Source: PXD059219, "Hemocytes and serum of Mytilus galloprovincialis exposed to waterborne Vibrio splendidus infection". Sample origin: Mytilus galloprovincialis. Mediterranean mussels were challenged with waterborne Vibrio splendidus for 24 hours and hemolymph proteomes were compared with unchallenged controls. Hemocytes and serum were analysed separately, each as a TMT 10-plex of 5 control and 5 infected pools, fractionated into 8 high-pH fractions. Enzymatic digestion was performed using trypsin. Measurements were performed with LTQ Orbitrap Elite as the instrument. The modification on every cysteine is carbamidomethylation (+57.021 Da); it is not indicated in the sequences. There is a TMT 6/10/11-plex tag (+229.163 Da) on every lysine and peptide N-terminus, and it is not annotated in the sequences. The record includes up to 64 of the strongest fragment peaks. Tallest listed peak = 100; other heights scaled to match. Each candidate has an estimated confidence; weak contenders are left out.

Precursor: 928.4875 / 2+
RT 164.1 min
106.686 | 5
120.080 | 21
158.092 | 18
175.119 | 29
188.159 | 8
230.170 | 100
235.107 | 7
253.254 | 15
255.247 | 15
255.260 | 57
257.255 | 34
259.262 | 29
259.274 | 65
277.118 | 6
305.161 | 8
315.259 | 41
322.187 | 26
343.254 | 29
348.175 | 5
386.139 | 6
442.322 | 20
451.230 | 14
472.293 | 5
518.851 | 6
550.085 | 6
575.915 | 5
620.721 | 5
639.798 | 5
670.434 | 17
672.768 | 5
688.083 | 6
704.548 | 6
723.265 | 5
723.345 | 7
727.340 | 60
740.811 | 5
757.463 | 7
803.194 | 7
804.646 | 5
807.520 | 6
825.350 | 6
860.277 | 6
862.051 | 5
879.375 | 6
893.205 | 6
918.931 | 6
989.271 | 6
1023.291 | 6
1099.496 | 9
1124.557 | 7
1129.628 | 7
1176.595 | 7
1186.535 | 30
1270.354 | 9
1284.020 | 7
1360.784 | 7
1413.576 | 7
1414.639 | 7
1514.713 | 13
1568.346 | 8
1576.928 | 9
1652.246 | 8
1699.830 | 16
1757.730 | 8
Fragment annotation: 175.119 y1 +R, 322.187 y2 +F, 451.230 y3 +E, 727.340 y5 +FE, 1099.496 y9, 1186.535 y10 +S, 1414.639 y12 +LD, 343.254 b1 +I, 442.322 b2 +V, 670.434 b4 +LD, 757.463 b5 +S, 1129.628 b9, 158.092 y1-NH3, 305.161 y2-NH3, 315.259 a1, 120.080 immonium F, 230.170 intact tag
Rank 1: IVLDSTGVDFEEFR [99%]
PTMs: only the fixed ones
Elemental formula: C81[13C]4H131N18[15N]O27
Precursor error: +2.1 ppm
Explained intensity: 48%
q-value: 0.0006
Protein: ADF-H domain-containing protein (MGAL_10B009277, A0A8B6CEA7)